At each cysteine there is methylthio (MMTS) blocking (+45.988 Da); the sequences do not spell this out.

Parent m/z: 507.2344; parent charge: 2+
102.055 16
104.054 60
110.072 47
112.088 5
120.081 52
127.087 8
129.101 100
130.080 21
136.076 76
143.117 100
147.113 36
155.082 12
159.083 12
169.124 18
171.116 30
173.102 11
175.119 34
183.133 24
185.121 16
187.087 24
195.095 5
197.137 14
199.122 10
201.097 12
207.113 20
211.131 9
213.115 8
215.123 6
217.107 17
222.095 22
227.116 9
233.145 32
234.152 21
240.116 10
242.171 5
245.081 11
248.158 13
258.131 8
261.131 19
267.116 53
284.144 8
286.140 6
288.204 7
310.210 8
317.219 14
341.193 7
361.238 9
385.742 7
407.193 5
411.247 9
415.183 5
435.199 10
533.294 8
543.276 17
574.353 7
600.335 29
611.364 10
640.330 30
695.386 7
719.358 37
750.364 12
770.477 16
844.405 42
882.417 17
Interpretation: MYGEGDLTK
Certainty: 0.99
Runners-up: none
Mods: none
Chemical formula: C43H68N10O16S
Order taken from the database: G3-E4, G5-D6
Assigned peaks:
102.055 16 imm(E)
104.054 60 imm(M)
110.072 47 ?
112.088 5 ?
120.081 52 ?
127.087 8 ?
129.101 100 y1-H2O
130.080 21 ?
136.076 76 imm(Y)
143.117 100 ?
147.113 36 y1
155.082 12 ?
159.083 12 ?
169.124 18 ?
171.116 30 ?
173.102 11 ?
175.119 34 ?
183.133 24 ?
185.121 16 ?
187.087 24 ?
195.095 5 ?
197.137 14 ?
199.122 10 ?
201.097 12 ?
207.113 20 ?
211.131 9 ?
213.115 8 ?
215.123 6 ?
217.107 17 ?
222.095 22 ?
227.116 9 ?
233.145 32 ?
234.152 21 ?
240.116 10 ?
242.171 5 ?
245.081 11 ?
248.158 13 y2
258.131 8 ?
261.131 19 ?
267.116 53 a2
284.144 8 ?
286.140 6 ?
288.204 7 ?
310.210 8 ?
317.219 14 ?
341.193 7 ?
361.238 9 y3
385.742 7 ?
407.193 5 ?
411.247 9 ?
415.183 5 ?
435.199 10 ?
533.294 8 y5
543.276 17 ?
574.353 7 ?
600.335 29 ?
611.364 10 ?
640.330 30 ?
695.386 7 ?
719.358 37 y7
750.364 12 ?
770.477 16 ?
844.405 42 ?
882.417 17 y8
Probable second peptide in the scan: GIDEGPEGLK, 2+, precursor 507.76. Ions: b3 at 286.140 | y3 at 317.219 | b4 at 415.183 | y6 at 600.335 | y8 at 844.405

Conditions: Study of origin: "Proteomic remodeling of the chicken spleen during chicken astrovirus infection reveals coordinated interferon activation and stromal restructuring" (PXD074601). The sample material stems from Gallus gallus. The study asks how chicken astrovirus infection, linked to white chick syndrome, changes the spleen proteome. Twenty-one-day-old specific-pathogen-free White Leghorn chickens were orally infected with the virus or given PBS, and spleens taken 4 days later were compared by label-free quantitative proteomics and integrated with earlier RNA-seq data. The sample: strain: specific-pathogen-free White Leghorn; material: spleen; time: 4 days post-infection. Proteolytic enzyme: trypsin. Instrument | Q Exactive.